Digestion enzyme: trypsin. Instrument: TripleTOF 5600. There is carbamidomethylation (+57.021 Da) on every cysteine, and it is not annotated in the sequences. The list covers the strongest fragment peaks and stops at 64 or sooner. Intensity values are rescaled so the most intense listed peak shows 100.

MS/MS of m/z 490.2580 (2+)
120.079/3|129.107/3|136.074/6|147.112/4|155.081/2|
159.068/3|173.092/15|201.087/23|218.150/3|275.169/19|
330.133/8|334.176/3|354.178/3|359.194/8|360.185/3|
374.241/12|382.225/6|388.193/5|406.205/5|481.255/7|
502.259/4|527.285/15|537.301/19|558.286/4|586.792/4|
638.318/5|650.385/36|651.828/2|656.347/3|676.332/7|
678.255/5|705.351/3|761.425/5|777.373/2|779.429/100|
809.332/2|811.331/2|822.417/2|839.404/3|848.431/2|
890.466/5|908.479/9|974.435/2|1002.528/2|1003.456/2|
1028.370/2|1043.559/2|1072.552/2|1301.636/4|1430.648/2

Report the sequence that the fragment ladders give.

At charge 2+, a precursor m/z of 490.2580 gives a neutral mass of 978.501 Da.

y series, reading in from the C-terminus, initial value water plus a proton (19.018):
y1 147.112: +128.094 = K
y2 218.150: +71.038 = A
y3 275.169: +57.019 = G
y4 374.241: +99.072 = V
y5 537.301: +163.060 = Y
y6 650.385: +113.084 = L/I
y7 779.429: +129.044 = E
y8 908.479: +129.050 = E
Whole peptide (MH+) minus the last y ion: 71.03 = A

b-ion series, N-terminus onward, starting at 1.007 (a proton):
b2 201.087: +200.080 = tentatively A + E, order unknown
b3 330.133: +129.046 = E
b? 705.351: +375.218 = unidentified residues
End of the b ladder to MH+ - H2O: 256.15 = tentatively K + Q, order unknown

For the matched peptide, AEELYVGAK, the calculated mass is 978.502 Da. The mass differences alone cannot distinguish L from I.

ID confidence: confident
Peak annotations:
779.43: y7+
650.39: y6+
201.09: b2+
537.30: y5+
275.17: y3+
173.09: a2+
374.24: y4+
908.48: y8+
330.13: b3+
481.26: precursor-H2O++
136.07: imm(Y)
761.43: y7-H2O+
890.47: y8-H2O+
147.11: y1+
218.15: y2+
705.35: b6+